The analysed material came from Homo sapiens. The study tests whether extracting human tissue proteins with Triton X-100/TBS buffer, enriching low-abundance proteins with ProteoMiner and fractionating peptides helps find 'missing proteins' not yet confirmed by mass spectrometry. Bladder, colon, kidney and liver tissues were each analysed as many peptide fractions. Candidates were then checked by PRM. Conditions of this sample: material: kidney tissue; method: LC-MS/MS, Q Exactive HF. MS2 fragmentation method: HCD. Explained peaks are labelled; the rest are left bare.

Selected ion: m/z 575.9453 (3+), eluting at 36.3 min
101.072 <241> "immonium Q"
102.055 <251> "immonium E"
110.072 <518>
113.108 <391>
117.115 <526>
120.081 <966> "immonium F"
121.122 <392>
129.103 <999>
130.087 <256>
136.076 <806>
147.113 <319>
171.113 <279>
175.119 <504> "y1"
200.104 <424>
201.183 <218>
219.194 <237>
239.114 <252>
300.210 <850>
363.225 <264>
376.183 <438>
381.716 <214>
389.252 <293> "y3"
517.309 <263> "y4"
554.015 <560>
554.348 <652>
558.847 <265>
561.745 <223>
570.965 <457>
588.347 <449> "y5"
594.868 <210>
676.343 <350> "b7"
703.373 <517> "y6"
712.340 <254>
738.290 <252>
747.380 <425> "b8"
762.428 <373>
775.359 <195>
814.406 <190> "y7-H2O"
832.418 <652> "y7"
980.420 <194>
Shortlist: {"KAASGFNAM(ox)EDAQTLR": 0.99}
Modified residues: oxidation on M9
Calculated mass: 1724.8152 Da
Backbone bonds with an ion: 8 of 15
Protein match: Annexin A4 (ANXA4, P09525)
Protein's organism: Homo sapiens
Observed mass: 1724.814 Da